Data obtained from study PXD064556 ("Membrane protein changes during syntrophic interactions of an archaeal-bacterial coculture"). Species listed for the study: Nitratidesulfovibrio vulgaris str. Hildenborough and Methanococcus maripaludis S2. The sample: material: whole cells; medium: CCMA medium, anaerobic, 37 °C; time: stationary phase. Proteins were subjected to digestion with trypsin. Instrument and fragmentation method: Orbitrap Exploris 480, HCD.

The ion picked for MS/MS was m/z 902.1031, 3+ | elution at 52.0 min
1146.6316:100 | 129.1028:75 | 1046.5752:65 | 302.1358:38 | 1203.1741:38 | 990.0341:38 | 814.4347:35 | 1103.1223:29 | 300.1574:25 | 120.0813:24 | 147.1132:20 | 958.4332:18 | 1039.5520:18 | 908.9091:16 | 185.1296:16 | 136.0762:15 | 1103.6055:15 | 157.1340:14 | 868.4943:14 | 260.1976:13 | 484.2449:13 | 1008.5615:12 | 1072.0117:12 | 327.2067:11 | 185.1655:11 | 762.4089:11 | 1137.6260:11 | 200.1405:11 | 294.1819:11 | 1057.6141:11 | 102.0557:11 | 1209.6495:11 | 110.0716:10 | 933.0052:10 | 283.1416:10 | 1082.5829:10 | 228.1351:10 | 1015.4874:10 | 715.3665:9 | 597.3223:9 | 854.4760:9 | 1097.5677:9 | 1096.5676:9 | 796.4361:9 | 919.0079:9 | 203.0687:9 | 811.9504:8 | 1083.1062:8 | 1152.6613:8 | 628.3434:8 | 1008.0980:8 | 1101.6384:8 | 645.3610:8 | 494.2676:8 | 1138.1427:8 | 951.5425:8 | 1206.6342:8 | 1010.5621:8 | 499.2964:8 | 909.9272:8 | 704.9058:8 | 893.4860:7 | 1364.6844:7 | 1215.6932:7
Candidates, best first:
1. IADYVNLVFDDEDDLDKMVAEFK: very likely, 90%
Modified residues: none | Calculated mass: 2703.2626 Da | Share of listed intensity explained: 27% | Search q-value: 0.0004 | From protein: S-layer protein (TIGR01564 family) (MMP0569, Q6LZQ5) | Location: 402-424
Peaks accounted for: 147.1132 [y1], 294.1819 [y2], 494.2676 [y4], 484.2449 [y8++], 908.9091 [y15++], 958.4332 [y16++], 1072.0117 [y18++], 185.1296 [b2], 300.1574 [b3], 129.1028 [y1-H2O], 157.1340 [a2], 102.0557 [imm E], 120.0813 [imm F], 136.0762 [imm Y]